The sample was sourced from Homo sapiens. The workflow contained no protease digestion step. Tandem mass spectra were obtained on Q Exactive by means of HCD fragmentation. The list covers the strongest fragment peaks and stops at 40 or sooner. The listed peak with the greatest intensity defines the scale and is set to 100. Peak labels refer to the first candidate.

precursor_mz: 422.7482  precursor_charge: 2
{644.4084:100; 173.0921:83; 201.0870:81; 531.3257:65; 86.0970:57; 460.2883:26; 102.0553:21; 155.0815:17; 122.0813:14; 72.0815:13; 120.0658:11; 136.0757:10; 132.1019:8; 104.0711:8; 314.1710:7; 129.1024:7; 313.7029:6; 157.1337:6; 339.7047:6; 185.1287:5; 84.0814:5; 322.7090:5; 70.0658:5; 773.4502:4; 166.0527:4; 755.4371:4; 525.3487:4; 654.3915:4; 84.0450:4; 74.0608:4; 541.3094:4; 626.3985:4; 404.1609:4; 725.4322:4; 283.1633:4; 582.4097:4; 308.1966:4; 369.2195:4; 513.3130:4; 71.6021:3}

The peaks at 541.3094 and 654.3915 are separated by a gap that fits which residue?
Difference 113.0821, in line with leucine or isoleucine (L/I) (residue mass 113.0841).

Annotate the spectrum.
y(1) (120.0658); y(4) (460.2883); y(5) (531.3257); y(6) (644.4084); y(6)²⁺ (322.7090); y(7) (773.4502); b(2) (201.0870); b(3) (314.1710); b(5) (541.3094); b(6) (654.3915); b(7) (725.4322); y(1)-H2O (102.0553); y(5)-H2O (513.3130); y(6)-H2O (626.3985); y(6)-H2O²⁺ (313.7029); y(7)-H2O (755.4371); a(2) (173.0921); int LA-CO (157.1337); int LA (185.1287); T immonium (74.0608); E-H2O immonium (84.0450); L/I immonium (86.0970)

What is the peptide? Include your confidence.
AELARIAT (high, 99%)

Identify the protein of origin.
Perilipin-3 (PLIN3, O60664), residues 209 to 216.

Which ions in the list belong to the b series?
b2, b3, b5, b6 and b7.

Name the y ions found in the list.
y1, y4, y5, y6 and y7.

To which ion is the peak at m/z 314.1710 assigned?
m/z 314.1710 = b(3); the first 3 residues (AEL), charge 1+.